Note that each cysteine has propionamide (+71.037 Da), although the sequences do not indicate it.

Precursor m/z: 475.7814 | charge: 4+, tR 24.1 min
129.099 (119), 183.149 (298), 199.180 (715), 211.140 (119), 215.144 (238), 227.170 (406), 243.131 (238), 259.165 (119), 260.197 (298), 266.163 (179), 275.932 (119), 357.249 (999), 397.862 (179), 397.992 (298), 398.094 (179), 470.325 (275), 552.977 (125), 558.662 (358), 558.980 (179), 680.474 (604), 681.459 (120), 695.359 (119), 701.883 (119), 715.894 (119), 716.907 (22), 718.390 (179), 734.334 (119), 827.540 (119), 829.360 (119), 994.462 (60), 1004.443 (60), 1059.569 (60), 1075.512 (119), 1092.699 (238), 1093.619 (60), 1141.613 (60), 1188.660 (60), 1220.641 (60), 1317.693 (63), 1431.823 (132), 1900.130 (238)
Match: LLEISHDHKFPIIPLK (secure)
Modified residues: none; Precursor error: -0.9 ppm; Cleavages seen: 8 of 15
Fragment annotation:
129.099 119 n/a
183.149 298 n/a
199.180 715 a2
211.140 119 n/a
215.144 238 n/a
227.170 406 n/a
243.131 238 n/a
259.165 119 n/a
260.197 298 y2
266.163 179 internal HK
275.932 119 n/a
357.249 999 y3
397.862 179 n/a
397.992 298 n/a
398.094 179 n/a
470.325 275 y4
552.977 125 n/a
558.662 358 n/a
558.980 179 n/a
680.474 604 y6
681.459 120 n/a
695.359 119 n/a
701.883 119 n/a
715.894 119 b12^2
716.907 22 n/a
718.390 179 n/a
734.334 119 n/a
827.540 119 y7
829.360 119 n/a
994.462 60 n/a
1004.443 60 n/a
1059.569 60 n/a
1075.512 119 n/a
1092.699 238 y9
1093.619 60 n/a
1141.613 60 n/a
1188.660 60 n/a
1220.641 60 b10
1317.693 63 b11
1431.823 132 y12
1900.130 238 n/a

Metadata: The origin of the sample is Dicentrarchus labrax. Sample conditions: run type: pooled QC. The digesting enzyme was trypsin. Instrument = TripleTOF 5600.